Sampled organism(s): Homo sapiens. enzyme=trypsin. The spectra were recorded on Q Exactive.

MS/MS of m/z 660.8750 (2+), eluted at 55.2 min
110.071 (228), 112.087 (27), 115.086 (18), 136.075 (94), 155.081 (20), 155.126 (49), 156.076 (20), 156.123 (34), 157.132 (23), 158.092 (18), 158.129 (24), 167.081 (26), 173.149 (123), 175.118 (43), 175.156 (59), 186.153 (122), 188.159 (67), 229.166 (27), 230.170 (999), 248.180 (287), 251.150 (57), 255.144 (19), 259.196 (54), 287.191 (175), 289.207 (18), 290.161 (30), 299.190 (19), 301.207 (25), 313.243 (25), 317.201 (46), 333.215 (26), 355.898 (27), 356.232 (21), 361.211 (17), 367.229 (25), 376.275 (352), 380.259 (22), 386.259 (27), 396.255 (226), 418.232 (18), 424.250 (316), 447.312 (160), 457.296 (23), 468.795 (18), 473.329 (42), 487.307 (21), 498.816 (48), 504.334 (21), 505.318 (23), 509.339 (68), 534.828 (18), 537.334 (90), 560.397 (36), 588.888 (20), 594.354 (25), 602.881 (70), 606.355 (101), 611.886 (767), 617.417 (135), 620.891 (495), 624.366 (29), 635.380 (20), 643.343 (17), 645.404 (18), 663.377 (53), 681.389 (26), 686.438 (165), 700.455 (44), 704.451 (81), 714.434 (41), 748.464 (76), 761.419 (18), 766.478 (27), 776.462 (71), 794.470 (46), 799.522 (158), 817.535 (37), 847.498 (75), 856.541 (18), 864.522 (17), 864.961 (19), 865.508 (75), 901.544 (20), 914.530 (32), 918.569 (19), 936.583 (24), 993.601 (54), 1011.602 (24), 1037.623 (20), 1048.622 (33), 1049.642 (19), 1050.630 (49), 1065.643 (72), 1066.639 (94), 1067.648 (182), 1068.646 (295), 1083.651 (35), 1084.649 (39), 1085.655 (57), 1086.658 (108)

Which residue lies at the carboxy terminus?
Lysine (K)

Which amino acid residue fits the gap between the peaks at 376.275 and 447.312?
The difference is 71.037, which corresponds to alanine (A), residue mass 71.037.

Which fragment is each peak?
376.275 = y1 +K[TMT6plex] | 447.312 = y2 +A | 560.397 = y3 +L | 617.417 = y4 +G | 287.191 = b1 +[TMT6plex]-G | 424.250 = b2 +H | 537.334 = b3 +L | 686.438 = y5-H3PO4 | 799.522 = y6-H3PO4 | 936.583 = y7-H3PO4 | 468.795 = y7-H3PO4^2 | 606.355 = b4-H3PO4 | 663.377 = b5-H3PO4 | 776.462 = b6-H3PO4 | 847.498 = b7-H3PO4 | 259.196 = a1 | 396.255 = a2 | 509.339 = a3 | 611.886 = prec-H3PO4^2 | 110.071 = immonium H | 230.170 = cleaved tag

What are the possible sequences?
{"[TMT6plex]-GHLS[Phospho]GLAK[TMT6plex]": "99%"}

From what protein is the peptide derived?
Plectin (PLEC, Q15149), residues 916 to 923.